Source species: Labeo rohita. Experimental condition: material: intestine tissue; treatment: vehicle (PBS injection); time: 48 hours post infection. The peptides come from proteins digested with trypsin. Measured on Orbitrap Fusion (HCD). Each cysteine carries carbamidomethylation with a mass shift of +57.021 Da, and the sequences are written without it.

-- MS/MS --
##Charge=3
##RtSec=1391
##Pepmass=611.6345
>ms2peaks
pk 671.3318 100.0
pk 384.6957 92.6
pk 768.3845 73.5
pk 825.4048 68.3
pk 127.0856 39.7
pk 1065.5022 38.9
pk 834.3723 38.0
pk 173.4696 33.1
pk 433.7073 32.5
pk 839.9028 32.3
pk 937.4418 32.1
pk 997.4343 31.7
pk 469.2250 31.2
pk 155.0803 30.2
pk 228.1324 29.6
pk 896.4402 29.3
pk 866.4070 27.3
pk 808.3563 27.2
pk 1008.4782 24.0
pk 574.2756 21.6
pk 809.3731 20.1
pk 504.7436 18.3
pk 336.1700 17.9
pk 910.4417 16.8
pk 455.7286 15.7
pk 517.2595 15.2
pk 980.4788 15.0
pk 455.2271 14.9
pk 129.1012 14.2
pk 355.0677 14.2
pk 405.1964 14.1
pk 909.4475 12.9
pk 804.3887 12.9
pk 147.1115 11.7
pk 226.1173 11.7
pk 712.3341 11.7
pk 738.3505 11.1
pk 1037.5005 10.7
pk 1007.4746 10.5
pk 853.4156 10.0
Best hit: GPAGRP(ox)GEAGAAGPPGPSGEK
Confidence in the match: about even
Neutral mass: 1831.882 Da
What each peak is:
m/z 127.0856: a2
m/z 129.1012: y1-H2O
m/z 147.1115: y1
m/z 155.0803: b2
m/z 226.1173: b3
m/z 336.1700: y7++
m/z 384.6957: y8++
m/z 405.1964: b9++
m/z 433.7073: b10++
m/z 469.2250: b11++
m/z 504.7436: b12++
m/z 517.2595: y5
m/z 574.2756: y6
m/z 671.3318: y7
m/z 738.3505: b8
m/z 768.3845: y8
m/z 804.3887: y18++
m/z 825.4048: y9
m/z 839.9028: y19++
m/z 866.4070: b10
m/z 896.4402: y10
m/z 909.4475: a11
m/z 937.4418: b11
m/z 980.4788: a12
m/z 1007.4746: y12-NH3
m/z 1008.4782: b12
m/z 1037.5005: a13
m/z 1065.5022: b13